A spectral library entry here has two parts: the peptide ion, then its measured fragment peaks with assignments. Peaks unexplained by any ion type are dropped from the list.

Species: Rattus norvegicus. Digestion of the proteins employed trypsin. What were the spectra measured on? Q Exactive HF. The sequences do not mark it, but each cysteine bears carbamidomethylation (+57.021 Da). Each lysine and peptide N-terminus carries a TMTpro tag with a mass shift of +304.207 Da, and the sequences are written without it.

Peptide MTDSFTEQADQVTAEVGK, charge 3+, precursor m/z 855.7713
120.081 19 immonium F
244.093 9 DQ internal
305.214 15 cleaved tag
315.130 12 QAD internal
436.255 9 b1+
451.320 29 y1+
508.341 100 y2+
607.410 46 y3+
652.329 24 b3+
736.453 42 y4+
739.362 32 b4+
807.490 23 y5+
858.435 10 a5+
868.420 13 b5-H2O+
886.430 63 b5+
908.537 51 y6+
969.466 46 b6-H2O+
987.478 61 b6+
1098.509 36 b7-H2O+
1116.521 59 b7+
1226.568 10 b8-H2O+
1244.579 34 b8+
1315.616 42 b9+
1430.642 20 b10+
1657.770 15 b12+
Reliability: almost certain